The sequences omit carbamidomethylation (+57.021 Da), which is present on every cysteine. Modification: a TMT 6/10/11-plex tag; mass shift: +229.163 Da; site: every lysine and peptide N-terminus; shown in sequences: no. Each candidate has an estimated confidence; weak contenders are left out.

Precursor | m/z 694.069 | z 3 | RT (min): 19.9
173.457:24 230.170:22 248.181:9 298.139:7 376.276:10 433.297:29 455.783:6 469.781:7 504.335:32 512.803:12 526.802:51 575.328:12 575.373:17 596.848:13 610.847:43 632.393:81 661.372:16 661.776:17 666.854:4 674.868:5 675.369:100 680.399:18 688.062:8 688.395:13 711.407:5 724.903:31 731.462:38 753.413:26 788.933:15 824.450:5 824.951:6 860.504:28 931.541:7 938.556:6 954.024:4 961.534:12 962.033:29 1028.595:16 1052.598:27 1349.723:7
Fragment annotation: [(230.17, "whole tag"), (298.14, "PAE internal"), (376.28, "y1"), (433.30, "y2"), (469.78, "b4++"), (504.34, "y3"), (526.80, "b5++"), (575.33, "b6++"), (575.37, "y4"), (610.85, "b7++"), (632.39, "y5"), (666.85, "b8-NH3++"), (675.37, "b8++"), (688.06, "precursor-H2O+++"), (688.40, "precursor-NH3+++"), (724.90, "b9++"), (731.46, "y6"), (753.41, "b10++"), (788.93, "b11++"), (824.45, "b12++"), (824.95, "b12++ 13C"), (860.50, "y7"), (931.54, "y8"), (938.56, "b4"), (1028.60, "y9"), (1052.60, "b5"), (1349.72, "b8")]
Sequence: MKGYNPAEVGAAGK (confident)
Modified residues: only the fixed ones
Molecular formula: C84[13C]12H157N20[15N]3O25S
Calculated monoisotopic mass: 2079.1755 Da
Share of listed intensity explained: 79%
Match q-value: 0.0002
From protein: Translation initiation factor eIF2B subunit epsilon (EIF2B5, Q13144)
Protein positions: 480-493
Species: Homo sapiens
Precursor neutral mass: 2079.185 Da
Order not fixed by the main ion series: M1-Y4

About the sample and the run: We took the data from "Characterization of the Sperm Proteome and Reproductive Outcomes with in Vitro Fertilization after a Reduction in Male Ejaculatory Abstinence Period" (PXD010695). Organism(s): Homo sapiens. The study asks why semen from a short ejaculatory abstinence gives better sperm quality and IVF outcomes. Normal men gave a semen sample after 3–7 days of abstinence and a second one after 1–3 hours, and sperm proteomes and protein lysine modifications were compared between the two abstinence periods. Sample details: material: sperm from semen; clinical group: normal. For digestion, trypsin was used. For these measurements the instrument was Orbitrap Fusion and fragmentation was done by HCD.